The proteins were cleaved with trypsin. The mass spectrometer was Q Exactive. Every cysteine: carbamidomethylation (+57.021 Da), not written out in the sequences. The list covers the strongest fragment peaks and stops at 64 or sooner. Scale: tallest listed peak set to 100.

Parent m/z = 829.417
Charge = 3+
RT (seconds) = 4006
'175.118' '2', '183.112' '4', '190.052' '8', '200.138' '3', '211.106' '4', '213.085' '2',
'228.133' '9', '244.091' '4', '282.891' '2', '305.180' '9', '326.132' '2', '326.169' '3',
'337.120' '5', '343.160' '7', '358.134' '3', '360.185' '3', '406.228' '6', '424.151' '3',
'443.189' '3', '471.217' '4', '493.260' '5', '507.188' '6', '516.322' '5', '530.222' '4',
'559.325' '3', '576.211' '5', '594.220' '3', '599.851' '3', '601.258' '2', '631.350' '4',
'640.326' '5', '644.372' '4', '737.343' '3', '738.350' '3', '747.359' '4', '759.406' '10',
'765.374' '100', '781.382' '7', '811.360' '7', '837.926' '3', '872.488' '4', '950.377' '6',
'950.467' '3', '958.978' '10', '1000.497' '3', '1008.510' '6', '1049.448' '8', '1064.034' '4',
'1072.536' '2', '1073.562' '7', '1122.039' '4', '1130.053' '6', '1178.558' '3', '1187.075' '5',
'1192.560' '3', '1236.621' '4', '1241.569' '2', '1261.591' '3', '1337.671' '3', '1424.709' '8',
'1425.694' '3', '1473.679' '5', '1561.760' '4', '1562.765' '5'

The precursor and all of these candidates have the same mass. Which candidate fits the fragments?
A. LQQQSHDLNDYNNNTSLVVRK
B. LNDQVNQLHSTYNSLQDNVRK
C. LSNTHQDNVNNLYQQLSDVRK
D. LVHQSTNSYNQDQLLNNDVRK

Answer: B
Per candidate, the matched b and y ions number 2 for A, 19 for B, 1 for C and 2 for D.

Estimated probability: 99%
Fragment assignments: 200.138 (a2); 211.106 (b2-NH3); 228.133 (b2); 326.132 (b3-NH3); 343.160 (b3); 358.134 (int(NDQ)); 471.217 (b4); 516.322 (y4); 631.350 (y5); 759.406 (y6); 781.382 (y13++); 837.926 (y14++); 872.488 (y7); 950.467 (y16-NH3++); 958.978 (y16++); 1008.510 (y17++); 1064.034 (y18-NH3++); 1072.536 (y18++); 1073.562 (y9); 1130.053 (y19++); 1178.558 (y20-NH3++); 1187.075 (y20++); 1236.621 (y10); 1337.671 (y11); 1424.709 (y12); 1561.760 (y13); 1562.765 (y13 isotope)